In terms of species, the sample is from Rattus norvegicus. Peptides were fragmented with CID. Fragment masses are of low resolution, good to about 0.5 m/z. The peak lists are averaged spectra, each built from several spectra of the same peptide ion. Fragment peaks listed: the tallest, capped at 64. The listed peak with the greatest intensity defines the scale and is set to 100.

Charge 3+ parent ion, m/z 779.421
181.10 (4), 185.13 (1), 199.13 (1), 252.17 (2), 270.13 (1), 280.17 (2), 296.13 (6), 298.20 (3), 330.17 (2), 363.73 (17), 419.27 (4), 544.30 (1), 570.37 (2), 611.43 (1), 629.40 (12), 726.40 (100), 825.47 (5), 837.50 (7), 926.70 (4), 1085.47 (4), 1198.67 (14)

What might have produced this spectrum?
ALLC(+57.02)EHLFTLDPTVPPLPFR
Assignment confidence: secure, 99%

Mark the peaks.
419.27 = y3; 629.40 = y5; 726.40 = y6; 363.73 = y6^2; 825.47 = y7; 926.70 = y8; 185.13 = b2; 298.20 = b3; 837.50 = b7; 1085.47 = b9; 1198.67 = b10; 280.17 = b3-18

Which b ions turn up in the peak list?
b2, b3, b7, b9 and b10.

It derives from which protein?
Fatty-acid amide hydrolase 1 (Faah, P97612), residues 296 to 315.

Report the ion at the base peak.
The peak at m/z 726.40 is the ion y6, which here means the last 6 residues (PPLPFR), charge 1+.